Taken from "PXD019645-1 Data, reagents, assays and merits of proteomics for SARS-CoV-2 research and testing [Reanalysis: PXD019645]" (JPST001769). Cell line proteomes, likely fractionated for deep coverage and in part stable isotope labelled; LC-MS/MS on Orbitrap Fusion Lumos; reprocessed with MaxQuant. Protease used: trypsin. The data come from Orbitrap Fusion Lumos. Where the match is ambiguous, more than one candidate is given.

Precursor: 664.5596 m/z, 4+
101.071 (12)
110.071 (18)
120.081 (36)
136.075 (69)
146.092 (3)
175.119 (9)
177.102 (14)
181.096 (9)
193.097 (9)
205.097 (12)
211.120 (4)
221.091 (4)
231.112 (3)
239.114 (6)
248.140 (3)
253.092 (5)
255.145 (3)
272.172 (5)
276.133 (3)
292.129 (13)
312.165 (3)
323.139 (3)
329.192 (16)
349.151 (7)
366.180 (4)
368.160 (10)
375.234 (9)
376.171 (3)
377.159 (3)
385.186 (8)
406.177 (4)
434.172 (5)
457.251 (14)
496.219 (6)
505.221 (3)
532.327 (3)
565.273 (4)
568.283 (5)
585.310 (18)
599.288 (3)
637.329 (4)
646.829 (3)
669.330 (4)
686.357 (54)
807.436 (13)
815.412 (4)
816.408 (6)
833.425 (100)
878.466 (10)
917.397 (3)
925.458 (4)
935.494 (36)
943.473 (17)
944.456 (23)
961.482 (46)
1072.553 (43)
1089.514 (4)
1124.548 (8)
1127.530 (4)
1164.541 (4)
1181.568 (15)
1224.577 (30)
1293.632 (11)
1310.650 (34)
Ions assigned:
- 175.119: y1
- 599.288: y5
- 917.397: y8
- 1127.530: y10
- 1224.577: y11
- 205.097: b2
- 177.102: a2
- 101.071: imm(Q)
- 110.071: imm(H)
- 120.081: imm(F)
Matches:
1) GFQFFSEQVSHHPPISAC(cam)HAESR 90%
Modified residues: carbamidomethylation on C18
Formula: C117H167N35O35S
Calculated mass: 2654.2085 Da
Bond coverage: 6 of 22
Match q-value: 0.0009
Observed mass: 2654.209 Da